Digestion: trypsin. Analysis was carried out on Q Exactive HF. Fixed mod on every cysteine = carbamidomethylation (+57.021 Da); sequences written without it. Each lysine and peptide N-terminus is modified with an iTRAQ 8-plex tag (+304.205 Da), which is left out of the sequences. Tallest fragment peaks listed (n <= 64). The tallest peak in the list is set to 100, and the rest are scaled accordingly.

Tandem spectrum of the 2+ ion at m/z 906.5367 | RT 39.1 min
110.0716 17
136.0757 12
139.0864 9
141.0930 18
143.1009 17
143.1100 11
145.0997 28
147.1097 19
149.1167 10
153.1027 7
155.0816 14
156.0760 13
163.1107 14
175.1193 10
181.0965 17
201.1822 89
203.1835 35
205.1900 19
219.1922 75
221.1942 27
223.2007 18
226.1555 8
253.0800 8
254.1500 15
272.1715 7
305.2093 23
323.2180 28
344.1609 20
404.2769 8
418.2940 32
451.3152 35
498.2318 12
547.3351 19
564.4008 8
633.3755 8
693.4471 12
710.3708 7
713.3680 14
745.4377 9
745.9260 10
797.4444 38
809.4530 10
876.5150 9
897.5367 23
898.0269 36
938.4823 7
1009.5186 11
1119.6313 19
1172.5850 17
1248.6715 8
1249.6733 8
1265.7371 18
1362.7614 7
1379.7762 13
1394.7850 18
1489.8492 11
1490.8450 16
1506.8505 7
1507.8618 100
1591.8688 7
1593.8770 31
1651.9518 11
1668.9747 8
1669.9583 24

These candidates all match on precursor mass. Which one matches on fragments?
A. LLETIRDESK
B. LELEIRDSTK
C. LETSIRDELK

C - LETSIRDELK.

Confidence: very high
Peaks accounted for: 418.2940 is b1; 451.3152 is y1; 547.3351 is b2; 564.4008 is y2; 633.3755 is y8++; 693.4471 is y3; 897.5367 is prec-H2O++; 898.0269 is prec-NH3++; 1119.6313 is b7; 1248.6715 is b8; 1249.6733 is b8 M+1; 1265.7371 is y8; 1394.7850 is y9